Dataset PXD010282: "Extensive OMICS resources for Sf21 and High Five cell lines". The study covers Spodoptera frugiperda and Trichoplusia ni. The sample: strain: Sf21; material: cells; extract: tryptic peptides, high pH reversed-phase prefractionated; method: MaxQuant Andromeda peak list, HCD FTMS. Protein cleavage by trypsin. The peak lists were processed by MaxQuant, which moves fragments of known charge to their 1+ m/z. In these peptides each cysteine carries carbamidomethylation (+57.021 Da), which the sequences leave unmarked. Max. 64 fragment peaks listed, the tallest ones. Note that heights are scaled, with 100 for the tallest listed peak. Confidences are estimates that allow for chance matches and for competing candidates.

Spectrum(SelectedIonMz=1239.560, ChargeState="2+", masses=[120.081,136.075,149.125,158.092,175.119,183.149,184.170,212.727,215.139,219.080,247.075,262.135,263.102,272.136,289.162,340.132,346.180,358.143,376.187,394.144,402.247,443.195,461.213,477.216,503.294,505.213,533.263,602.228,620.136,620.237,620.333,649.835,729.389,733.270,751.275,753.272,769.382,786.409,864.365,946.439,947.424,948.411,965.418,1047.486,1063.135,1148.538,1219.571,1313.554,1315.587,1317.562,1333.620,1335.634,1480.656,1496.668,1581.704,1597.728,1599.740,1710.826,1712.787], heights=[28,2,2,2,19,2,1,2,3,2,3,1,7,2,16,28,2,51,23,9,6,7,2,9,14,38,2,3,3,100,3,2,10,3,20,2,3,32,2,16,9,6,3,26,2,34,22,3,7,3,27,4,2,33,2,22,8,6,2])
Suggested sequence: CTLFDMLTYNATTCGPETLNR (very high)
Modified residues: only the fixed ones; Calculated monoisotopic mass: 2477.1025 Da; Matched intensity: 53%; Backbone bonds with an ion: 14 of 20; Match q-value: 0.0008; Precursor neutral mass: 2477.105 Da; Stretches of unproven order: C1-M6, P16-E17
Peak assignments: 120.081 immonium F | 136.075 immonium Y | 158.092 y1-NH3 | 175.119 y1 | 215.139 TL internal | 219.080 DM-CO internal | 247.075 DM internal | 263.102 FD internal | 272.136 y2-NH3 | 289.162 y2 | 346.180 MLT internal | 376.187 LFD internal | 394.144 FDM internal | 402.247 y3 | 503.294 y4 | 729.389 y6 | 769.382 y7-NH3 | 786.409 y7 | 946.439 y8 | 1047.486 y9 | 1148.538 y10 | 1219.571 y11 | 1313.554 b11-NH3 | 1333.620 y12 | 1496.668 y13 | 1597.728 y14 | 1710.826 y15